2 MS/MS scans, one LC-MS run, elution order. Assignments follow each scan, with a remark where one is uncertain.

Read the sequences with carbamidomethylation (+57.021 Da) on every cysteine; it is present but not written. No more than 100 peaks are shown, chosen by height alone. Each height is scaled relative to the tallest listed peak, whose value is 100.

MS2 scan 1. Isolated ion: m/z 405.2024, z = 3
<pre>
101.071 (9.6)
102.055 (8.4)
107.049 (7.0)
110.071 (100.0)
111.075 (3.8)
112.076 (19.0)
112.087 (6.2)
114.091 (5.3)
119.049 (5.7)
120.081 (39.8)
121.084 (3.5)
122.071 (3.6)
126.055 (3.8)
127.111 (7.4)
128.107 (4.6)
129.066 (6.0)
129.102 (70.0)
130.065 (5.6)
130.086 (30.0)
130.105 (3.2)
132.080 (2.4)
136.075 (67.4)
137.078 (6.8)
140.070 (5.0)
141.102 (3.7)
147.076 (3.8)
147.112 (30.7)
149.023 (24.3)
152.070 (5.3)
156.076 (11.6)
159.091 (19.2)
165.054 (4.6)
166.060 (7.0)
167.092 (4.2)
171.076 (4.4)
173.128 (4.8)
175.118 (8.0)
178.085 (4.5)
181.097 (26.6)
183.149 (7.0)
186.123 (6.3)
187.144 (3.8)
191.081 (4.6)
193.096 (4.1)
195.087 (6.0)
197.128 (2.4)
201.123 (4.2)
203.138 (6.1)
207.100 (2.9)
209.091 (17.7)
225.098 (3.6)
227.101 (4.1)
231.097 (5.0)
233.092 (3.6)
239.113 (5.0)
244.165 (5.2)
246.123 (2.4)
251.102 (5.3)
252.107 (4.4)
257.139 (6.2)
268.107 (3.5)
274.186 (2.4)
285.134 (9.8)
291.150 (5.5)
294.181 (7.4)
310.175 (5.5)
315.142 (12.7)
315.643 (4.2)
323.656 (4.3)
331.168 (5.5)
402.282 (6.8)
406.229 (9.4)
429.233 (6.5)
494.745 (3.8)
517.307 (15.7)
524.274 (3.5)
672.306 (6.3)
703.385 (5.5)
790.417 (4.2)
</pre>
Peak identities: -
Candidates: no peptide assigned

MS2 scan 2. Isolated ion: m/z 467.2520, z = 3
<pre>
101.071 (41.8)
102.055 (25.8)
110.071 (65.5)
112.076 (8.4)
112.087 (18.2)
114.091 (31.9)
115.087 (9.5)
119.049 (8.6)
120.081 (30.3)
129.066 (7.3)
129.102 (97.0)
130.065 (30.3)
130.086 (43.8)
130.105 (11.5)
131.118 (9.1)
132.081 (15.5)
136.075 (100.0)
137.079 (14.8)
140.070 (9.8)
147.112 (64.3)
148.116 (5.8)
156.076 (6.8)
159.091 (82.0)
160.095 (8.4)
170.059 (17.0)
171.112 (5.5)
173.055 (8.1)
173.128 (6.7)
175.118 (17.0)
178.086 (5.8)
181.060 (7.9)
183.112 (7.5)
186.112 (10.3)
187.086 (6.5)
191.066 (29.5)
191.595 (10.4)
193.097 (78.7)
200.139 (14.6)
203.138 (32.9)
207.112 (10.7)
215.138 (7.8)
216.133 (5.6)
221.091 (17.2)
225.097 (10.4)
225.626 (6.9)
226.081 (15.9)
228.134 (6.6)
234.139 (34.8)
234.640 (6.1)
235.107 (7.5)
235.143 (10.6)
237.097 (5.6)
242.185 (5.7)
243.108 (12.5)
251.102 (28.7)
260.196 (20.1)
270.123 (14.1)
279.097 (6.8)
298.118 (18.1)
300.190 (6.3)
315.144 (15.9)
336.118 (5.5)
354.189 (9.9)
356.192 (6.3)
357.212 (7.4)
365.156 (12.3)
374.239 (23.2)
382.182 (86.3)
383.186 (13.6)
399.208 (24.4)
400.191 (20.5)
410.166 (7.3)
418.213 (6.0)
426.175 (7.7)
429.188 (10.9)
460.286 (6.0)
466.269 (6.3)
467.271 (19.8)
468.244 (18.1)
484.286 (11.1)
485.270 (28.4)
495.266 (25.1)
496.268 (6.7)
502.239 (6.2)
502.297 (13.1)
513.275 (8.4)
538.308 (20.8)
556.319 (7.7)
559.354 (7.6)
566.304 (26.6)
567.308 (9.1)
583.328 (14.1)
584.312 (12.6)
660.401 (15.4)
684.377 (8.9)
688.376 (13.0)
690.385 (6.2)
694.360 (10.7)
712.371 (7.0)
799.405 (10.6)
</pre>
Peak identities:
129.102,y1-H2O
382.182,b3-H2O
159.091,imm. W
147.112,y1
130.086,y1-NH3
101.071,imm. Q
485.270,y4-NH3
566.304,b5-H2O
102.055,a1
495.266,b4-H2O
374.239,y3
400.191,b3
260.196,y2
112.087,imm. R-NH3
226.081,b2-H2O
383.186,b3-H2O iso1
502.297,y4
688.376,y5
584.312,b5
130.105,y1-H2O iso1
484.286,y4-H2O
429.188,int(WQN)
694.360,b6-H2O
799.405,y6-NH3
191.595,b3-H2O 2+
567.308,b5-H2O iso1
684.377,a6
513.275,b4
160.095,imm. W iso1
556.319,a5
357.212,y3-NH3
712.371,b6
496.268,b4-H2O iso1
356.192,int(QNL)
148.116,y1 iso1
242.185,y2-H2O
Candidates:
- ENRIAQWQNLK (99%)
Stretches of unproven order: E1-R3

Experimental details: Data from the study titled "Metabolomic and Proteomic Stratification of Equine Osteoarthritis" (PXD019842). Sampled organism(s): Equus caballus. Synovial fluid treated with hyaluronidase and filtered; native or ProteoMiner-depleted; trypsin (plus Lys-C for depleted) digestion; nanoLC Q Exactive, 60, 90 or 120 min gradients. Sample details: material: synovial fluid; extract: ProteoMiner depleted. Enzyme used for proteolysis: trypsin. Data were collected on Q Exactive.